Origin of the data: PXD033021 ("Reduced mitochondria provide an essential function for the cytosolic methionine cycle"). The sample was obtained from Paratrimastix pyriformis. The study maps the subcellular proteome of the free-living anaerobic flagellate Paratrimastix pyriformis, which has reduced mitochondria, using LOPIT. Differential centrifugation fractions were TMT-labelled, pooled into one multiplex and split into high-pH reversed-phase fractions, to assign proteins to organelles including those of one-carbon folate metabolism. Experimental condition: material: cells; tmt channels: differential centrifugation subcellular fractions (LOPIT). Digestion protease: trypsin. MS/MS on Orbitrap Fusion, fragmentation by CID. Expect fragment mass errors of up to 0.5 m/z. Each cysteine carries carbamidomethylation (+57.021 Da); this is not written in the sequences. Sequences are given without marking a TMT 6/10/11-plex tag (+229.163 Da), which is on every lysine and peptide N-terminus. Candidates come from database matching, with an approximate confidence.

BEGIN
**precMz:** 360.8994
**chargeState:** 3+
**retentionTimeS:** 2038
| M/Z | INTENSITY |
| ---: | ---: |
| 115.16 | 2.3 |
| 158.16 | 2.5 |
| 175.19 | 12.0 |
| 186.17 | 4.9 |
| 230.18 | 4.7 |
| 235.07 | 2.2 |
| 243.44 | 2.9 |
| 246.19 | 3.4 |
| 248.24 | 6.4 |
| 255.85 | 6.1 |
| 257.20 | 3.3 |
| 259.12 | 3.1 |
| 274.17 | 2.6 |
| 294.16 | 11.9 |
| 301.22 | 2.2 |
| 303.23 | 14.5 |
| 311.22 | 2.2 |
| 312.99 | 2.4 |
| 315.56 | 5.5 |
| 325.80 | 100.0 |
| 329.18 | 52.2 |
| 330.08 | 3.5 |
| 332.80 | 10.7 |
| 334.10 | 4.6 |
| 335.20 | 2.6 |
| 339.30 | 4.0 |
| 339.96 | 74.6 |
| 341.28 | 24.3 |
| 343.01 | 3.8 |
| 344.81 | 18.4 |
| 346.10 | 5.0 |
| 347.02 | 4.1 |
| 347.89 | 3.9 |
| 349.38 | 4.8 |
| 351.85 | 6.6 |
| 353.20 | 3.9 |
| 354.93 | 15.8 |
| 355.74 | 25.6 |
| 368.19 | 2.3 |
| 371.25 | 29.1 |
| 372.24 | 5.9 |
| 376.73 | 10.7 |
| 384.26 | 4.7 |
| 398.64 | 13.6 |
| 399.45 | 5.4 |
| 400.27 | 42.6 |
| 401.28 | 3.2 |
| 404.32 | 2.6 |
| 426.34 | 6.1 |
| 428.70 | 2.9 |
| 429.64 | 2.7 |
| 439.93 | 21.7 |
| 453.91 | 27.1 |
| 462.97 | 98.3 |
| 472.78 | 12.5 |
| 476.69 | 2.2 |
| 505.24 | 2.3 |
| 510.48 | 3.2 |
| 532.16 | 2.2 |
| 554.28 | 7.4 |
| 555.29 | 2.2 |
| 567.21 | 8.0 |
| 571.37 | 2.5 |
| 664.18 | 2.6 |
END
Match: VAPGRPVR, very high
Mods: only the fixed ones; Elemental formula: C45[13C]4H86N15[15N]O11; Precursor error: -0.3 ppm; Matched intensity: 33%; Bonds covered: 6 of 7; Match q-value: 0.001; Observed mass: 1079.676 Da; Order taken from the database: P3-G4
Annotation: 175.19 y1, 274.17 y2, 371.25 y3, 341.28 y6^2, 376.73 y7^2, 329.18 b1, 400.27 b2, 554.28 b4, 355.74 b5^2, 453.91 b7^2, 353.20 y3-H2O, 301.22 a1, 354.93 precursor-H2O^3, 401.28 b2+i, 555.29 b4+i